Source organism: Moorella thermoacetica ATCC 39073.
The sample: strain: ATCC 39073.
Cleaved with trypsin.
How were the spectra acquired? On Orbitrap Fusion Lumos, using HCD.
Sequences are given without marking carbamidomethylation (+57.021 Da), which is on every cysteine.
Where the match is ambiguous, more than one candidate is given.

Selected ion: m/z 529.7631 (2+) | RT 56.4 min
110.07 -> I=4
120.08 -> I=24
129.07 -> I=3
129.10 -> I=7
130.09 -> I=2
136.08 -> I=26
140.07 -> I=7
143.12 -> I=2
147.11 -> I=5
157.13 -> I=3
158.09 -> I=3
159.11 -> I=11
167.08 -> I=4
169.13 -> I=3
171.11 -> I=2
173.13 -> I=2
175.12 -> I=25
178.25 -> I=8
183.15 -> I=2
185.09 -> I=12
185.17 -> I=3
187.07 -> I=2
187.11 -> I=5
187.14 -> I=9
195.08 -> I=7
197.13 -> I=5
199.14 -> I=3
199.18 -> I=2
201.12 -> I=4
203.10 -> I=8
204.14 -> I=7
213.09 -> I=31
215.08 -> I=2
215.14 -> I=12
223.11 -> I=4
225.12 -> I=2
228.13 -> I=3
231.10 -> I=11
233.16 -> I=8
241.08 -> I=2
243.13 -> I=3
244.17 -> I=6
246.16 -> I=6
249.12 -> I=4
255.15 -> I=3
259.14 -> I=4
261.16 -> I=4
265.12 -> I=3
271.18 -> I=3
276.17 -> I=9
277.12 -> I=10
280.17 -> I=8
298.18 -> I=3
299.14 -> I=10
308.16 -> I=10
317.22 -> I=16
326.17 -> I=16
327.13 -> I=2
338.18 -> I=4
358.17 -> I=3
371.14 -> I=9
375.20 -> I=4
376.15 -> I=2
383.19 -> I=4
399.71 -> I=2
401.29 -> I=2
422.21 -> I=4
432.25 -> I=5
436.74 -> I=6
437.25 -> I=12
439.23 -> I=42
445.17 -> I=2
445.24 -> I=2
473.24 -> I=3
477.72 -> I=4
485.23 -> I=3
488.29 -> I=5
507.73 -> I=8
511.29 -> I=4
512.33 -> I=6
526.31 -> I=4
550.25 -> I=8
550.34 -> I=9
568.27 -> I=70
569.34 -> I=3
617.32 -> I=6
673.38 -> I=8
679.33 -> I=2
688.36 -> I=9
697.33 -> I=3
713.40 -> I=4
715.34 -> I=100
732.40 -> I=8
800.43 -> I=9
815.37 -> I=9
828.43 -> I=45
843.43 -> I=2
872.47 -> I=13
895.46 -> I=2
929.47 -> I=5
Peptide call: ETLFEYTR
Posterior probability: 99%
Modified residues: none; Molecular formula: C48H71N11O16; Monoisotopic mass: 1057.5080 Da; Mass error: +3.4 ppm; Stretches of unproven order: none
Matched peaks:
ion	m/z
imm(F)	120.08
imm(Y)	136.08
y1-NH3	158.09
y1	175.12
int TL-CO	187.14
int TL-H2O	197.13
a2	203.10
b2-H2O	213.09
int TL	215.14
b2	231.10
int LF-CO	233.16
int FE-CO	249.12
y2-NH3	259.14
int LF	261.16
int YT	265.12
y2	276.17
int FE	277.12
b3-H2O	326.17
y5²⁺	358.17
y3-NH3	422.21
y3	439.23
b4-H2O	473.24
y4	568.27
y5-H2O	697.33
y5	715.34
y6	828.43
y7	929.47